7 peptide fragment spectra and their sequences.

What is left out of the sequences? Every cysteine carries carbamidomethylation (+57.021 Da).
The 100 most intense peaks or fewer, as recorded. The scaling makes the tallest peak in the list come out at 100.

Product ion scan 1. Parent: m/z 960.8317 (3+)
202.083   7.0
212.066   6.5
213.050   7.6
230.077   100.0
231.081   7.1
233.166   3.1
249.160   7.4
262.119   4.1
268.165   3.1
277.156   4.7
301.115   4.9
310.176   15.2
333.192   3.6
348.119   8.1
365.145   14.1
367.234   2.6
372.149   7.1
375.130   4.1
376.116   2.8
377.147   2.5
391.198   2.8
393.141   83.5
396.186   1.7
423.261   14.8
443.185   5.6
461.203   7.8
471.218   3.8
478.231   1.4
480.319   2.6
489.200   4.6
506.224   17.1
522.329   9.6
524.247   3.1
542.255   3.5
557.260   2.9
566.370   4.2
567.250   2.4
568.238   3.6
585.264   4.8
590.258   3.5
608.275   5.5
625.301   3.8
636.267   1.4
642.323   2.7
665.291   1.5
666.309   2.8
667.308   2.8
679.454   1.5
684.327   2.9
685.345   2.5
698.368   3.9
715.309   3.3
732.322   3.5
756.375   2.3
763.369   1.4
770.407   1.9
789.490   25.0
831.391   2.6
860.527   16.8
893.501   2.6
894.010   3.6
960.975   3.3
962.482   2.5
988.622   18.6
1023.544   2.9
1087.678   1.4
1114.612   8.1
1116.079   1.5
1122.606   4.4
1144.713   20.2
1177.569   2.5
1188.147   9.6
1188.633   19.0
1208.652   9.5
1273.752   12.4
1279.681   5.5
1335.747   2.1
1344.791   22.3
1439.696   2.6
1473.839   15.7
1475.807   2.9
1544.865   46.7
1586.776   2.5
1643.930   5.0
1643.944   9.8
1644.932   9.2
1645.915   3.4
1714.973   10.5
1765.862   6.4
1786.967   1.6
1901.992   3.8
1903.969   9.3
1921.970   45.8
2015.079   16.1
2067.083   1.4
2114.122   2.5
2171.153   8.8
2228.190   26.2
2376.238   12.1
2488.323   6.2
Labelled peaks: 202.08 = a2 | 212.07 = b2-H2O | 213.05 = b2-NH3 | 230.08 = b2 | 231.08 = b2 iso1 | 249.16 = int YL-CO | 262.12 = int FGG | 268.17 = int PAV | 277.16 = int YL | 301.12 = int NDA | 310.18 = y2 | 365.15 = a3 | 367.23 = int PAVV | 372.15 = int NDAA | 375.13 = b3-H2O | 376.12 = b3-NH3 | 391.20 = int NYL | 393.14 = b3 | 423.26 = y3 | 478.23 = a4 | 480.32 = int PAVVL | 489.20 = b4-NH3 | 506.22 = b4 | 522.33 = y4 | 636.27 = b5-NH3 | 789.49 = y7 | 860.53 = y8 | 893.50 = y18²⁺ | 894.01 = y18²⁺ iso1 | 988.62 = y9 | 1087.68 = y10 | 1114.61 = y23²⁺ | 1144.71 = y11 | 1188.15 = y24²⁺ | 1273.75 = y12 | 1344.79 = y13 | 1473.84 = y14 | 1544.87 = y15 | 1643.93 = y16 | 1644.93 = y16 iso1 | 1714.97 = y17 | 2015.08 = y20 | 2114.12 = y21 | 2171.15 = y22 | 2228.19 = y23 | 2488.32 = y25
Peptide call: DNYLFGGVNDAAVAEAEGVKAPAVVLYK
Confidence: 99%
Precursor error: +1.0 ppm | Bond coverage: 22 of 27 | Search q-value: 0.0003 | Protein's organism: Verticillium dahliae | Order not fixed by the main ion series: D1-N2, N9-D10, P22-V24, Y27-K28

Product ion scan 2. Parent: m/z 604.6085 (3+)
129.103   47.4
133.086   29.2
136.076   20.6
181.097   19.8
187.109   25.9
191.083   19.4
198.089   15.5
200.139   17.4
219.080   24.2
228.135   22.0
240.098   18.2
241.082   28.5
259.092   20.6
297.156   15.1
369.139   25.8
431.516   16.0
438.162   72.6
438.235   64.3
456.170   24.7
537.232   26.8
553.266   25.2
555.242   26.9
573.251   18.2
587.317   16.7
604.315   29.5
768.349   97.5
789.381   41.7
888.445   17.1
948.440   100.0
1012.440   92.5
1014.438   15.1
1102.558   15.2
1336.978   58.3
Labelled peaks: 129.10 = y1-H2O | 136.08 = imm(Y) | 187.11 = int SV | 200.14 = y2-H2O | 228.14 = int VQ | 241.08 = b2-H2O | 259.09 = b2 | 369.14 = b3-H2O | 438.24 = y4 | 456.17 = b4-H2O | 553.27 = y5 | 555.24 = b5-H2O | 573.25 = b5 | 768.35 = y7 | 948.44 = y9-CH4SO | 1012.44 = y9
Peptide call: EEQSVVQPM(ox)SQDYGAK
Confidence: 90%
Precursor error: -0.4 ppm | Bond coverage: 6 of 15 | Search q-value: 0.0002 | Protein's organism: Verticillium dahliae | Order not fixed by the main ion series: Q3-V5, V6-Q7, P8-M9, S10-Q11, Y13-K16

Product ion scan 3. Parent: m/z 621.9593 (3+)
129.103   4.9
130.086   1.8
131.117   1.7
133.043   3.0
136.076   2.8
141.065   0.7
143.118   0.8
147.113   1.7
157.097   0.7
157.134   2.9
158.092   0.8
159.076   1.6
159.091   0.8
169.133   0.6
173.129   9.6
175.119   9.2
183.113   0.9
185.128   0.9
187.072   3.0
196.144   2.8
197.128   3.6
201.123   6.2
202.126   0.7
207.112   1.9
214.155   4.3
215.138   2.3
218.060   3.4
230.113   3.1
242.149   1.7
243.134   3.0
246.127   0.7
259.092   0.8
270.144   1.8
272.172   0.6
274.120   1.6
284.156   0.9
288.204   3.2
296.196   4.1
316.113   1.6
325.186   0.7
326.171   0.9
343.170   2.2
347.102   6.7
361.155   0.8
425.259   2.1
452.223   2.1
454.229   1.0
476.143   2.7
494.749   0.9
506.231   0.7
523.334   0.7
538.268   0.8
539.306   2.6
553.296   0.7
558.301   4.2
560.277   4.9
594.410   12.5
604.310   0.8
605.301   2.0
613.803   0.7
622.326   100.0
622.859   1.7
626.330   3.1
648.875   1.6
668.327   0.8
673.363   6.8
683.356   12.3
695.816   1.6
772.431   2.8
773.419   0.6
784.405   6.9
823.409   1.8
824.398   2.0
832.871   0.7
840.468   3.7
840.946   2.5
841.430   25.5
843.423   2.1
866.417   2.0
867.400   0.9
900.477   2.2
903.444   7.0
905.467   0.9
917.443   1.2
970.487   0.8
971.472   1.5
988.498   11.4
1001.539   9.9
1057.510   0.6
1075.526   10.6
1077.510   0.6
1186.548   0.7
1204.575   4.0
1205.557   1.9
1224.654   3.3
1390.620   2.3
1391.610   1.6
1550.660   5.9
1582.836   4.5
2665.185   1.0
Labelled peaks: 133.04 = imm(C(cam)) | 141.07 = int GT-H2O | 158.09 = y1-NH3 | 159.08 = int GT | 173.13 = a2 | 175.12 = y1 | 183.11 = b2-H2O | 187.07 = int GE | 201.12 = b2 | 202.13 = b2 iso1 | 218.06 = int CG | 246.13 = int IC-CO | 259.09 = int EE | 274.12 = int IC | 288.20 = y2 | 296.20 = b3-H2O | 316.11 = int GEE | 347.10 = int CGE | 361.16 = int SIC | 425.26 = y3 | 452.22 = int SNHI | 476.14 = int CGEE | 494.75 = y9²⁺ | 538.27 = y10²⁺ | 539.31 = y4 | 626.33 = y5 | 683.36 = y6 | 695.82 = y13²⁺ | 784.41 = y7 | 823.41 = y8-H2O | 824.40 = y8-NH3 | 841.43 = y8 | 970.49 = y9-H2O | 971.47 = y9-NH3 | 988.50 = y9 | 1057.51 = y10-H2O | 1075.53 = y10 | 1186.55 = y11-H2O | 1204.58 = y11 | 1390.62 = y13 | 1550.66 = y14
Peptide call: LSICGEESFGTGSNHIR
Confidence: 99%
Precursor error: -1.1 ppm | Bond coverage: 14 of 16 | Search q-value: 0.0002 | Protein's organism: Verticillium dahliae | Order not fixed by the main ion series: L1-S2, G5-E6

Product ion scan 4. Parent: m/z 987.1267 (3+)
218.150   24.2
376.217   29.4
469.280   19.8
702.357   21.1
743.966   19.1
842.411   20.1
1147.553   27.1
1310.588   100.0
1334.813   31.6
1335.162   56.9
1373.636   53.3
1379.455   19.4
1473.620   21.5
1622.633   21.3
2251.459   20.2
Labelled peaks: 218.15 = y2 | 376.22 = y4 | 469.28 = b5 | 842.41 = b8 | 1310.59 = y11 | 1373.64 = b13 | 1473.62 = y12
Peptide call: LGANINCVTTAEELYYEQQQEEASKA
Confidence: 90%
Precursor error: +1.0 ppm | Bond coverage: 7 of 25 | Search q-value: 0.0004 | Order not fixed by the main ion series: L1-I5, N6-V8, T9-E13, Y16-E22, A23-S24, K25-A26

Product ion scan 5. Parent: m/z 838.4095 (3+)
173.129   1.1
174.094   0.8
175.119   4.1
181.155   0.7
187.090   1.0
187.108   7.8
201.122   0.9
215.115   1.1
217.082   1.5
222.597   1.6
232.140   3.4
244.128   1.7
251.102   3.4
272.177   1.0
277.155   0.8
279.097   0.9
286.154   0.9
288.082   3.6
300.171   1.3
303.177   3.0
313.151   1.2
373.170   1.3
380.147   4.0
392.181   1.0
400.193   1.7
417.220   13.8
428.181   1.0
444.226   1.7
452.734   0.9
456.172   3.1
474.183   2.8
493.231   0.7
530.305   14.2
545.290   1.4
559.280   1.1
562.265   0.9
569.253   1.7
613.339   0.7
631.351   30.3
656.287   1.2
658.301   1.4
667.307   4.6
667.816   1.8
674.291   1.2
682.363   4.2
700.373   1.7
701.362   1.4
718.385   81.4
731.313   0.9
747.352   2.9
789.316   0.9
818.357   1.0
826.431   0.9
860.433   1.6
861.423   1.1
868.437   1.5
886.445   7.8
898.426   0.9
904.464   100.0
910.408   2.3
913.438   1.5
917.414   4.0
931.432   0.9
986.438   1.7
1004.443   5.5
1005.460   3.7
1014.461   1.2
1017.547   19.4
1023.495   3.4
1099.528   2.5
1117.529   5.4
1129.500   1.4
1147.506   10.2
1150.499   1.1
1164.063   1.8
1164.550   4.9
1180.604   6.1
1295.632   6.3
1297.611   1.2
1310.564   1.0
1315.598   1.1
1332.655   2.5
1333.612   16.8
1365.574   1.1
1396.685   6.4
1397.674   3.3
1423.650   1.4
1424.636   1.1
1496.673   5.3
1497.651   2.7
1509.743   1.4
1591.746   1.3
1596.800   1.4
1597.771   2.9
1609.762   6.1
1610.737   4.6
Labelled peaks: 173.13 = int LS-CO | 175.12 = y1 | 187.11 = b2 | 201.12 = int LS | 215.12 = y2-NH3 | 217.08 = int TD | 232.14 = y2 | 244.13 = b3 | 251.10 = int DY-CO | 272.18 = int LW-CO | 277.16 = int YL | 279.10 = int DY | 286.15 = y3-NH3 | 288.08 = int GDD | 300.17 = int LW | 303.18 = y3 | 380.15 = int TDY | 392.18 = int DYL | 400.19 = y4-NH3 | 417.22 = y4 | 444.23 = y8-NH3²⁺ | 452.73 = y8²⁺ | 456.17 = b5-H2O | 474.18 = b5 | 493.23 = int ITDY | 530.31 = y5 | 559.28 = b11²⁺ | 569.25 = b6-H2O | 613.34 = y6-H2O | 631.35 = y6 | 656.29 = b7-H2O | 658.30 = b13-H2O²⁺ | 667.31 = b13²⁺ | 674.29 = b7 | 700.37 = y7-H2O | 701.36 = y7-NH3 | 718.39 = y7 | 789.32 = b8 | 886.45 = y8-H2O | 898.43 = b16²⁺ | 904.46 = y8 | 917.41 = b9 | 986.44 = b10-H2O | 1004.44 = b10 | 1017.55 = y9 | 1099.53 = b11-H2O | 1117.53 = b11 | 1164.06 = y21²⁺ | 1180.60 = y10 | 1295.63 = y11 | 1315.60 = b13-H2O | 1333.61 = b13 | 1396.69 = y12 | 1496.67 = b14 | 1591.75 = b15-H2O | 1596.80 = y14 | 1609.76 = b15
Peptide call: SVGDDLSDKSITDYLWSTLNAGR
Confidence: 99%
Precursor error: -0.6 ppm | Bond coverage: 19 of 22 | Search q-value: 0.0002 | Protein's organism: Verticillium dahliae | Order not fixed by the main ion series: S1-V2, L6-S7

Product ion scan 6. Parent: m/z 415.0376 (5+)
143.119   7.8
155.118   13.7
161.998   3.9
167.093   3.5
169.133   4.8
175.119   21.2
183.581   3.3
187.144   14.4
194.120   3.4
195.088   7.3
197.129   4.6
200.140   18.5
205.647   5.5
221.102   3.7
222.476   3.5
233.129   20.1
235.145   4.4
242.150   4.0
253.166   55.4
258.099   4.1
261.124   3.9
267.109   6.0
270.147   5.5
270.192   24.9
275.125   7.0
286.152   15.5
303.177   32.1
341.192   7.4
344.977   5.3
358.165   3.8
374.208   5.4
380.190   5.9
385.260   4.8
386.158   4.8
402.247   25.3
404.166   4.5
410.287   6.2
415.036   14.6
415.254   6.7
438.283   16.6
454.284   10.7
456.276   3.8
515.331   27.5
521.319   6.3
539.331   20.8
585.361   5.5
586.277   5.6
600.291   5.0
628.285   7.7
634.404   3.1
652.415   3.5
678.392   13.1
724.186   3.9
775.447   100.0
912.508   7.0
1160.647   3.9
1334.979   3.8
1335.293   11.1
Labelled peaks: 175.12 = y1 | 233.13 = int PY-CO | 242.15 = int LQ | 253.17 = b2-NH3 | 261.12 = int PY | 267.11 = int EH | 270.15 = int PAT | 270.19 = b2 | 275.13 = int HH | 286.15 = y2-NH3 | 303.18 = y2 | 374.21 = int PYL | 386.16 = int EHH-H2O | 402.25 = y3 | 404.17 = int EHH | 410.29 = a4 | 415.04 = p⁵⁺ | 438.28 = b4 | 515.33 = y4 | 521.32 = b5-H2O | 539.33 = b5 | 634.40 = b6-H2O | 652.42 = b6 | 678.39 = y5 | 775.45 = y6 | 912.51 = y7
Peptide call: IRPATLQIEHHPYLVQR
Confidence: 99%
Precursor error: +1.4 ppm | Bond coverage: 11 of 16 | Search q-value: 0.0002 | Protein's organism: Verticillium dahliae | Order not fixed by the main ion series: I1-R2, P3-A4, Q7-H10

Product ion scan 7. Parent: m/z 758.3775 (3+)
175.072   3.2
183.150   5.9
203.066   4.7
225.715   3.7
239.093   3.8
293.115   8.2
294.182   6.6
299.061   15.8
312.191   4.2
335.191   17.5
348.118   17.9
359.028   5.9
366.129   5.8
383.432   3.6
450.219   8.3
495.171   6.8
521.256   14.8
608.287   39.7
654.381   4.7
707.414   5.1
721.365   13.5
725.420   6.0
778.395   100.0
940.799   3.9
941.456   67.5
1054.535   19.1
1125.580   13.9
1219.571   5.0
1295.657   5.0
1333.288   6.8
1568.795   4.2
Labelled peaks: 175.07 = a2 | 203.07 = b2 | 293.12 = int YE | 294.18 = int PLT-H2O | 312.19 = int PLT | 335.19 = y3 | 348.12 = b3-H2O | 366.13 = b3 | 450.22 = y4 | 495.17 = b4 | 521.26 = y5 | 608.29 = y6 | 721.37 = y7 | 778.40 = y8 | 941.46 = y9 | 1054.54 = y10 | 1125.58 = y11 | 1219.57 = b12 | 1568.80 = y16
Peptide call: DSYEPLTATGLAIYGLSADSTK
Confidence: 99%
Precursor error: -0.2 ppm | Bond coverage: 13 of 21 | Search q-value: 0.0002 | Protein's organism: Verticillium dahliae | Order not fixed by the main ion series: D1-S2, P5-L6, T7-L11, S20-K22

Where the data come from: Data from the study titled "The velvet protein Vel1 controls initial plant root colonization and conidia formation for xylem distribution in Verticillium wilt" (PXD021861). The biological source of the sample is Verticillium dahliae JR2. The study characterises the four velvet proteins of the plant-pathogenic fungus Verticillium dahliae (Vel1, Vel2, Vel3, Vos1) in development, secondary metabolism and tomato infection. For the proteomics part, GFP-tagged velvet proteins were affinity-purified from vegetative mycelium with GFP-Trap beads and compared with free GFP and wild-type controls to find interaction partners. Peptides were generated by digestion with trypsin. Acquisition was done on Q Exactive HF. Multiply charged fragments may be listed at their singly charged m/z, since the data were charge-deconvoluted.